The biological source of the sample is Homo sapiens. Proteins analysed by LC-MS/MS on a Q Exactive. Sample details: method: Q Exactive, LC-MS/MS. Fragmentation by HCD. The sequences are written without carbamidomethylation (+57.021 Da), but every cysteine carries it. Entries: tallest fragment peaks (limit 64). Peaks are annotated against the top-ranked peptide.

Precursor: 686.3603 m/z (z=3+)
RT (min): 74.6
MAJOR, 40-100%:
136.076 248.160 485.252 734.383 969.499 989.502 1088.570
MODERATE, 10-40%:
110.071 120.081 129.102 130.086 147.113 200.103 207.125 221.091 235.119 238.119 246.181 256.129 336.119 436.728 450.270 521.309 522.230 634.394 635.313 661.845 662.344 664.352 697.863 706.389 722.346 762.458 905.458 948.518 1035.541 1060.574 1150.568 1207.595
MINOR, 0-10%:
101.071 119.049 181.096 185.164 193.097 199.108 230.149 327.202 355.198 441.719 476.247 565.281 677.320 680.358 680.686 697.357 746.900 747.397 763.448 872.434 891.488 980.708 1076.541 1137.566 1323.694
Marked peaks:
110.071 → imm. H
129.102 → y1-18
130.086 → y1-17
136.076 → imm. Y
147.113 → y1
181.096 → PT-18 internal
199.108 → PT internal
207.125 → PH-28 internal
230.149 → y2-18
235.119 → PH internal
238.119 → PTG-18 internal
248.160 → y2
256.129 → PTG internal
355.198 → VPTG internal
436.728 → y8^2+
476.247 → y9-18^2+
485.252 → y9^2+
522.230 → b4
565.281 → y5
635.313 → b5
661.845 → b12^2+
662.344 → y13^2+
664.352 → y6
680.358 → p-18^3+
680.686 → p-17^3+
697.357 → b13^2+
697.863 → b13^2+ 13C
706.389 → a6
734.383 → b6
746.900 → b14^2+
747.397 → b14^2+ 13C
905.458 → b17^2+
969.499 → y9
989.502 → b9
1060.574 → a10
1088.570 → b10
1323.694 → y13
Leading candidate: RYSDLVPTGVPHAVTTDTK
Confidence: 99%
Close rivals: -
Modified residues: none
Molecular formula: C90H145N25O30
Calculated mass: 2056.0589 Da
Mass error: +0.1 ppm
Intensity explained: 73%
Protein match: Cytochrome P450 2C8 (CYP2C8, P10632)
Species: Homo sapiens
Residues whose order the peaks leave open: R1-D4, P7-G9, T15-D17